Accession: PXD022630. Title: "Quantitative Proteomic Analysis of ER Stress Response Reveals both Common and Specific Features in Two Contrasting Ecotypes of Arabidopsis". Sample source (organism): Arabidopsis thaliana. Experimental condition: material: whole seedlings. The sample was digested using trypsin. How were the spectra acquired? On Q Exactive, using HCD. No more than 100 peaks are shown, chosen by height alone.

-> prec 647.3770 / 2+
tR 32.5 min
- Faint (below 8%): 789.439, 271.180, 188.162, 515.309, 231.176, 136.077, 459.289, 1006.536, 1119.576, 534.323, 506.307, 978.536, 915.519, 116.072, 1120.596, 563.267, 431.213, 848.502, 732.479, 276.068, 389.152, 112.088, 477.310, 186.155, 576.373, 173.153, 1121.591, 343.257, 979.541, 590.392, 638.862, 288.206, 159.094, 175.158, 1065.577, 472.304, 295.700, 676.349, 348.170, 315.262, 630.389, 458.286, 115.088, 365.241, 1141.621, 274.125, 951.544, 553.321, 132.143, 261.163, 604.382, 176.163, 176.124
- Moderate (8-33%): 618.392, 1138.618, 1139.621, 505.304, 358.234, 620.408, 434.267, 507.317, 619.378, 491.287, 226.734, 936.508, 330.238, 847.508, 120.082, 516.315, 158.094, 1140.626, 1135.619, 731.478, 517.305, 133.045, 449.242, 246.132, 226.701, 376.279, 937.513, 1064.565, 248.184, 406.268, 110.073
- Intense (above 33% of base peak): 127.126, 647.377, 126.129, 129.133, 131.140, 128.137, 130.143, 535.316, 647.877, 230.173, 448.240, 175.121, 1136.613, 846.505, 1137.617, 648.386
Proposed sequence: [TMT6plex]-QFILDC[Carbamidomethyl]LR - secure, 99%
Modifications: a TMT 6/10/11-plex tag on the N-terminus and carbamidomethylation on C6 | Monoisotopic mass: 1292.7114 Da | Share of listed intensity explained: 67% | Bond coverage: 7 of 7 | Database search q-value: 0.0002 | Residues the ladder does not order: none
Matched peaks:
- 175.121: y1
- 288.206: y2
- 448.240: y3
- 563.267: y4
- 676.349: y5
- 789.439: y6
- 936.508: y7
- 358.234: b1
- 505.304: b2
- 618.392: b3
- 731.478: b4
- 846.505: b5
- 1006.536: b6
- 158.094: y1-17
- 271.180: y2-17
- 431.213: y3-17
- 330.238: a1
- 477.310: a2
- 590.392: a3
- 978.536: a6
- 638.862: parent-17^2
- 647.377: parent^2
- 389.152: int(LDC[Carbamidomethyl])
- 112.088: immonium R-17
- 120.082: immonium F
- 133.045: immonium C(cam)
- 230.173: whole tag
- 126.129: reporter ion
- 127.126: reporter ion
- 128.137: reporter ion
- 129.133: reporter ion
- 130.143: reporter ion
- 131.140: reporter ion
- 132.143: reporter ion 13C
- 159.094: y1-17 13C
- 176.124: y1 13C
- 231.176: whole tag 13C
- 449.242: y3 13C
- 506.307: b2 13C
- 647.877: parent^2 13C
- 648.386: parent^2 13C2
- 732.479: b4 13C
- 847.508: b5 13C
- 848.502: b5 13C2
- 937.513: y7 13C
- 979.541: a6 13C